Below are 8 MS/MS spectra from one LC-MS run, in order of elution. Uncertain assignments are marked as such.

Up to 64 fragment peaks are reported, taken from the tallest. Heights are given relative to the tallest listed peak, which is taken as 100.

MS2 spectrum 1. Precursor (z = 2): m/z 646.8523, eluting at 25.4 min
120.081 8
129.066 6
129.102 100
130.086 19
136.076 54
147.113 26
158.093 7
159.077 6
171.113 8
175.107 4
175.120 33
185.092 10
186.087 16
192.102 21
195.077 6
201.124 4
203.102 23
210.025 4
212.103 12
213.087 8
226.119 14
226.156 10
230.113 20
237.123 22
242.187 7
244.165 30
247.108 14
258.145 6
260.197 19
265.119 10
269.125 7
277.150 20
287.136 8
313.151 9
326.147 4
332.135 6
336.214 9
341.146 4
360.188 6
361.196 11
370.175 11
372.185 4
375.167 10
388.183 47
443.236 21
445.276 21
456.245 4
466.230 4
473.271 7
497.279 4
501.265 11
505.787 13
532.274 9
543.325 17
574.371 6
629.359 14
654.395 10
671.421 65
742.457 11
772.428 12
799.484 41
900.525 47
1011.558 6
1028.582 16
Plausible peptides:
- YTQTGAPTGIRK | 0.98
Peak identities: 147.113 y1, 574.371 y5, 671.421 y6, 336.214 y6 2+, 742.457 y7, 799.484 y8, 900.525 y9, 1028.582 y10, 265.119 b2, 129.102 y1-H2O, 130.086 y1-NH3, 654.395 y6-NH3, 1011.558 y10-NH3, 505.787 y10-H2O 2+, 247.108 b2-H2O, 375.167 b3-H2O, 237.123 a2, 212.103 TGA-H2O internal, 226.119 GAP internal, 230.113 TGA internal, 269.125 QTG-H2O internal, 287.136 QTG internal, 388.183 TQTG internal, 136.076 immonium Y

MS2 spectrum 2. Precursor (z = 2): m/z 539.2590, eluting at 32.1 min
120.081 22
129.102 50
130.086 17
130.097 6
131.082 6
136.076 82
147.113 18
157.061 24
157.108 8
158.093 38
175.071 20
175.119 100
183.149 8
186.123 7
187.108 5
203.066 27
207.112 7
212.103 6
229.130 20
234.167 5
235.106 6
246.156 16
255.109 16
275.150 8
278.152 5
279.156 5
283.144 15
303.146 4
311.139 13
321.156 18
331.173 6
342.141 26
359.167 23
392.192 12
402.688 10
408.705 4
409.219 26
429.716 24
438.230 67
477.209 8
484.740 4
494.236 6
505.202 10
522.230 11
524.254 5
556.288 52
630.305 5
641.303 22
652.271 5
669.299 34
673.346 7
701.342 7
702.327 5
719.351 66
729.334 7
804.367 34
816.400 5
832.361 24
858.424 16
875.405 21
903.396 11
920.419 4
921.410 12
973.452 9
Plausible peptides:
- SDRYFYAR | 0.99
Peak identities: 175.119 y1, 246.156 y2, 409.219 y3, 556.288 y4, 719.351 y5, 438.230 y6 2+, 203.066 b2, 359.167 b3, 522.230 b4, 669.299 b5, 832.361 b6, 903.396 b7, 157.108 y1-H2O, 158.093 y1-NH3, 229.130 y2-NH3, 392.192 y3-NH3, 702.327 y5-NH3, 858.424 y6-NH3, 429.716 y6-NH3 2+, 973.452 y7-NH3, 342.141 b3-NH3, 505.202 b4-NH3, 652.271 b5-NH3, 175.071 a2, 331.173 a3, 494.236 a4, 641.303 a5, 804.367 a6, 875.405 a7, 207.112 YA-CO internal, 235.106 YA internal, 283.144 YF-CO internal, 311.139 YF internal, 630.305 RYFY internal, 120.081 immonium F, 136.076 immonium Y

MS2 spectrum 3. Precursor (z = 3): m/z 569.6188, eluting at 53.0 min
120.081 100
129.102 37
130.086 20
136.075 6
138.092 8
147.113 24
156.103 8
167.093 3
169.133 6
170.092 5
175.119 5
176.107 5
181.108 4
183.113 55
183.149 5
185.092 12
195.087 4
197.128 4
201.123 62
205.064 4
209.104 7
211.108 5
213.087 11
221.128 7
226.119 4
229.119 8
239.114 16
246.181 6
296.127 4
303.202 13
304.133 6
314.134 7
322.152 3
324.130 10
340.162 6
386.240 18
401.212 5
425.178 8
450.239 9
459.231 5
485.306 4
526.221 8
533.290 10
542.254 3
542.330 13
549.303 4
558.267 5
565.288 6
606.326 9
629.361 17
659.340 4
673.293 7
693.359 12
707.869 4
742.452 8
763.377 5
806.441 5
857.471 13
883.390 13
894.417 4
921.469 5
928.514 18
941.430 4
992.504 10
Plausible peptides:
- EVFTTHADLSGVM[+15.9949]GVK | 0.99
Peak identities: 147.113 y1, 246.181 y2, 303.202 y3, 450.239 y4, 549.303 y5, 606.326 y6, 693.359 y7, 806.441 y8, 921.469 y9, 992.504 y10, 565.288 y11 2+, 229.119 b2, 129.102 y1-H2O, 130.086 y1-NH3, 386.240 y4-CH4SO, 485.306 y5-CH4SO, 542.330 y6-CH4SO, 629.361 y7-CH4SO, 857.471 y9-CH4SO, 928.514 y10-CH4SO, 533.290 y11-CH4SO 2+, 211.108 b2-H2O, 883.390 b8-H2O, 542.254 b10-H2O 2+, 201.123 a2, 181.108 HA-CO internal, 205.064 M[+15.9949]G internal, 209.104 HA internal, 239.114 TH internal, 304.133 GVM[+15.9949] internal, 322.152 TTH-H2O internal, 324.130 HAD internal, 340.162 TTH internal, 425.178 THAD internal, 120.081 immonium F

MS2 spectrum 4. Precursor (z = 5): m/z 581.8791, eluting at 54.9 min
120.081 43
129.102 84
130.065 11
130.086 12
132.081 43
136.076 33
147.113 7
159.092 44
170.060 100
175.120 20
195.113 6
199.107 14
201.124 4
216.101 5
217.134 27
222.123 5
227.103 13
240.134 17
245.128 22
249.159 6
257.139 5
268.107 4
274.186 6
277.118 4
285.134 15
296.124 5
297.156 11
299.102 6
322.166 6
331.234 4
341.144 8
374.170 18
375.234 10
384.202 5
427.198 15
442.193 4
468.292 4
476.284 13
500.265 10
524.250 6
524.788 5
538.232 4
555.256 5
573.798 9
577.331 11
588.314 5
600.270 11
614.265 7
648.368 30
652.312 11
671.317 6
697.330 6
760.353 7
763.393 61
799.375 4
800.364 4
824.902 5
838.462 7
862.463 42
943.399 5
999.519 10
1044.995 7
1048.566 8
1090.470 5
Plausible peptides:
- WEKPFEPENTKEEDFHVDATTTVR | 0.99
Peak identities: 175.120 y1, 274.186 y2, 375.234 y3, 476.284 y4, 577.331 y5, 648.368 y6, 763.393 y7, 862.463 y8, 999.519 y9, 500.265 y9 2+, 573.798 y10 2+, 760.353 y13 2+, 1044.995 y18 2+, 427.198 b3-NH3, 524.250 b4-NH3, 671.317 b5-NH3, 799.375 b6-H2O, 800.364 b6-NH3, 341.144 PEN internal, 374.170 PFE internal, 384.202 FHV internal, 442.193 PENT internal, 600.270 PFEPE internal, 120.081 immonium F, 159.092 immonium W

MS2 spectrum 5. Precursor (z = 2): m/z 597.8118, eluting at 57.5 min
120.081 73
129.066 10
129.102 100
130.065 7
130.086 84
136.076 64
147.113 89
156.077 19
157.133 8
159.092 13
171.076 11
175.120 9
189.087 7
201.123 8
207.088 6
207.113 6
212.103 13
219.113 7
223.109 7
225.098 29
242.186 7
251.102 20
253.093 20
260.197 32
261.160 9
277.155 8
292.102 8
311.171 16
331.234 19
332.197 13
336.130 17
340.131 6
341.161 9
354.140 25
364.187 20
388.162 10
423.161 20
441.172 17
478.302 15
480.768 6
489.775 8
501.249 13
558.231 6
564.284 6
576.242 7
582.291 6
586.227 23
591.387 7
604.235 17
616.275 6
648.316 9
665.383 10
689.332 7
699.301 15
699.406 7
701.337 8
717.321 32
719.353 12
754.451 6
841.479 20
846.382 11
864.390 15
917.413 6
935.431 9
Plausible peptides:
- TDHSYLFALK | 0.99
Peak identities: 147.113 y1, 260.197 y2, 331.234 y3, 478.302 y4, 591.387 y5, 754.451 y6, 841.479 y7, 489.775 y8 2+, 354.140 b3, 441.172 b4, 604.235 b5, 717.321 b6, 864.390 b7, 935.431 b8, 129.102 y1-H2O, 130.086 y1-NH3, 242.186 y2-H2O, 480.768 y8-H2O 2+, 336.130 b3-H2O, 423.161 b4-H2O, 586.227 b5-H2O, 846.382 b7-H2O, 917.413 b8-H2O, 189.087 a2, 576.242 a5, 207.088 HS-H2O internal, 219.113 FA internal, 223.109 SY-CO internal, 225.098 HS internal, 251.102 SY internal, 253.093 DH internal, 261.160 LF internal, 277.155 YL internal, 332.197 LFA internal, 364.187 SYL internal, 388.162 HSY internal, 501.249 HSYL internal, 120.081 immonium F, 136.076 immonium Y

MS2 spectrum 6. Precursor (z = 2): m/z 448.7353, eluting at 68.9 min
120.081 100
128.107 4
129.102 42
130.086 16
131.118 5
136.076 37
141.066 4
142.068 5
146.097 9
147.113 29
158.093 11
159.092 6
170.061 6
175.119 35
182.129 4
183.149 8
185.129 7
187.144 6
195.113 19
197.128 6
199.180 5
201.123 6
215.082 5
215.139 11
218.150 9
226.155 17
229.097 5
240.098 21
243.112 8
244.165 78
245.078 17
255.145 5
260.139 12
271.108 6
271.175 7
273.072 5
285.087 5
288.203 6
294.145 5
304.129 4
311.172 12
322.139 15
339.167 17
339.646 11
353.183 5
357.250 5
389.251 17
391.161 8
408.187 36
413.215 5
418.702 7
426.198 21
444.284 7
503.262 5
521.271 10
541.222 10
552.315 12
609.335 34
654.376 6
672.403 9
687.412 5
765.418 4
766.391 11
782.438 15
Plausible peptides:
- KMADYLR | 0.60
- DEVYTIR with an M+1 precursor | 0.20
- another sequence or form | 0.20
Another sequence also explains some of the peaks.
Peak identities, assuming the first: 175.119 y1, 288.203 y2, 260.139 b2, 158.093 y1-NH3, 271.175 y2-NH3, 243.112 b2-NH3, 136.076 immonium Y

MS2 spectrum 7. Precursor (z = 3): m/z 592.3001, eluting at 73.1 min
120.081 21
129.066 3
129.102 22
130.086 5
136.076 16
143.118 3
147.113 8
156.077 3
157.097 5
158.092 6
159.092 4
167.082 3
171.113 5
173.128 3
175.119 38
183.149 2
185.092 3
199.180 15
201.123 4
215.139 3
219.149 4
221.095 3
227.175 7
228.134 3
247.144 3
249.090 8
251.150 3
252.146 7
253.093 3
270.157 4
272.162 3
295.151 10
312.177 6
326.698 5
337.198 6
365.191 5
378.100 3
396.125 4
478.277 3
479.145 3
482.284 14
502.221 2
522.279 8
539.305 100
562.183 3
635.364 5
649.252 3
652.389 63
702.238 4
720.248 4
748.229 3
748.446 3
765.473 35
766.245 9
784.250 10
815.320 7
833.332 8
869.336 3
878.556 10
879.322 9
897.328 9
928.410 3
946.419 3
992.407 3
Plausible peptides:
- M[+15.9949]TM[+15.9949]DDTGLLLIGGLHR | 0.99
Peak identities: 175.119 y1, 312.177 y2, 482.284 y4, 539.305 y5, 270.157 y5 2+, 652.389 y6, 326.698 y6 2+, 765.473 y7, 878.556 y8, 249.090 b2, 396.125 b3, 784.250 b7, 897.328 b8, 158.092 y1-NH3, 295.151 y2-NH3, 522.279 y5-NH3, 635.364 y6-NH3, 748.446 y7-NH3, 185.092 b2-CH4SO, 562.183 b5-CH4SO, 720.248 b7-CH4SO, 766.245 b7-H2O, 833.332 b8-CH4SO, 879.322 b8-H2O, 946.419 b9-CH4SO, 992.407 b9-H2O, 221.095 a2, 869.336 a8, 143.118 GL-CO internal, 171.113 GL internal, 199.180 LL-CO internal, 227.175 LL internal, 228.134 IGG internal, 251.150 LH internal, 272.162 TGL internal, 365.191 GGLH internal, 479.145 TM[+15.9949]DD internal

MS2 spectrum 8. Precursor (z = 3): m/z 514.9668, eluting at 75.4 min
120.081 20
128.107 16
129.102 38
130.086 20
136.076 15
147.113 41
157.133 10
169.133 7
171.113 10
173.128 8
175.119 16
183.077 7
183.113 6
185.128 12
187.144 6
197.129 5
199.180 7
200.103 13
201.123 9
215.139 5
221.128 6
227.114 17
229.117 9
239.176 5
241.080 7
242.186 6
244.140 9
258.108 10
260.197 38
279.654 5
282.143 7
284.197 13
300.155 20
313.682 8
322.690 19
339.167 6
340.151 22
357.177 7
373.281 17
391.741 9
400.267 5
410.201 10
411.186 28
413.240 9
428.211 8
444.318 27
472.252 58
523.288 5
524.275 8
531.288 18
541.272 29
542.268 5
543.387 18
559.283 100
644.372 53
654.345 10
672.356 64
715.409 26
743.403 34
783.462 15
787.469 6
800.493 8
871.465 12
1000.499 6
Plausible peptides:
- SRLDSLAQEVALLK | 0.99
Peak identities: 147.113 y1, 260.197 y2, 373.281 y3, 187.144 y3 2+, 444.318 y4, 543.387 y5, 800.493 y7, 244.140 b2, 472.252 b4, 559.283 b5, 743.403 b7, 871.465 b8, 1000.499 b9, 129.102 y1-H2O, 130.086 y1-NH3, 242.186 y2-H2O, 783.462 y7-NH3, 391.741 y7-H2O 2+, 227.114 b2-NH3, 541.272 b5-H2O, 531.288 a5, 715.409 a7, 157.133 LA-CO internal, 171.113 VA internal, 173.128 SL-CO internal, 183.113 SL-H2O internal, 185.128 LA internal, 200.103 AQ internal, 201.123 SL internal, 229.117 LD internal, 258.108 QE internal, 282.143 EVA-H2O internal, 284.197 VAL internal, 300.155 EVA internal, 339.167 QEV-H2O internal, 357.177 QEV internal, 413.240 EVAL internal, 428.211 AQEV internal

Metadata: Proteolysis was carried out with trypsin. The peptides were measured on Q Exactive.